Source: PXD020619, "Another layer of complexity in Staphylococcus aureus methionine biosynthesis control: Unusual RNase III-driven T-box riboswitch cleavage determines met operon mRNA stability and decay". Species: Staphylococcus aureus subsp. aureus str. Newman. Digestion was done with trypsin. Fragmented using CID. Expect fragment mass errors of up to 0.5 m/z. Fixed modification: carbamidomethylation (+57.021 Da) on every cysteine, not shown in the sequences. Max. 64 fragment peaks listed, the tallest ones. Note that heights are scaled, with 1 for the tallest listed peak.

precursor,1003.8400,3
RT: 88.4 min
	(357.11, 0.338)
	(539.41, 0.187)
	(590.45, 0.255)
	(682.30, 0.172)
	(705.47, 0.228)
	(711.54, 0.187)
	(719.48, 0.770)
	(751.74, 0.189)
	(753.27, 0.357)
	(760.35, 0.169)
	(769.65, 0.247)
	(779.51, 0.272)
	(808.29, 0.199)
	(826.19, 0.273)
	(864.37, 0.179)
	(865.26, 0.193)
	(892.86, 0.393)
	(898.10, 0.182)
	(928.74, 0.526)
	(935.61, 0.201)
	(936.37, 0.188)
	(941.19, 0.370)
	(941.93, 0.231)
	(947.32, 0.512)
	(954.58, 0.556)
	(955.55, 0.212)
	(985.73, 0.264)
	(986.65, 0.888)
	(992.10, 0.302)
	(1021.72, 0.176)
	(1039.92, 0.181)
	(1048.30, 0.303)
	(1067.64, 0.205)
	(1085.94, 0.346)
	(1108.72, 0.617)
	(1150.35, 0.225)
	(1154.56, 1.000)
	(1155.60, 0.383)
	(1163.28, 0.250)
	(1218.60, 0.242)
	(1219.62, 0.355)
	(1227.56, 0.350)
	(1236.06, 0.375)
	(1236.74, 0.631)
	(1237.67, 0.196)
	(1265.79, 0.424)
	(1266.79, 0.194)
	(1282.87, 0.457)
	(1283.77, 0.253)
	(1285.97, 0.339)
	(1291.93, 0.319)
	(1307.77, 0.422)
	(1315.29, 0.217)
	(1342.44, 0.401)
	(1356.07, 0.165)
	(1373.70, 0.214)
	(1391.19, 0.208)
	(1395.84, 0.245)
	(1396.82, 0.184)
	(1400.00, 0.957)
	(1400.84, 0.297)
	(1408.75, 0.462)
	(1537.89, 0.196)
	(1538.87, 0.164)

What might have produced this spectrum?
{"AVEQEENDAK[Label:13C(6)15N(2)]K[Label:13C(6)15N(2)]DQLLQSLNEGDVIDGK[Label:13C(6)15N(2)]": "99%"}

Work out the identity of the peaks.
{"1154.56": "y11", "1400.00": "b25++", "986.65": "b9", "954.58": "y9", "928.74": "b16++", "947.32": "y25+++", "1282.87": "y12", "1342.44": "b24++", "1155.60": "y11 iso1", "1236.06": "b22++", "1227.56": "y22++", "1085.94": "b19++", "1285.97": "b23++", "1291.93": "y23++", "1048.30": "y19++", "1283.77": "y12 iso1", "1395.84": "y13", "1150.35": "b20++", "1373.70": "b12", "955.55": "y9 iso1", "1067.64": "y10", "935.61": "y17-H2O++", "808.29": "b14++", "751.74": "b13++", "539.41": "y5 or b5-H2O", "711.54": "y7", "1396.82": "y13 iso1", "1356.07": "y24++"}

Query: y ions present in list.
y7, y9, y10, y11, y12, y13, y19, y22, y23, y24 and y25.

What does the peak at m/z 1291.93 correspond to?
The peak at m/z 1291.93 is assigned to y23++, which represents the last 23 residues (EENDAKKDQLLQSLNEGDVIDGK), charge 2+.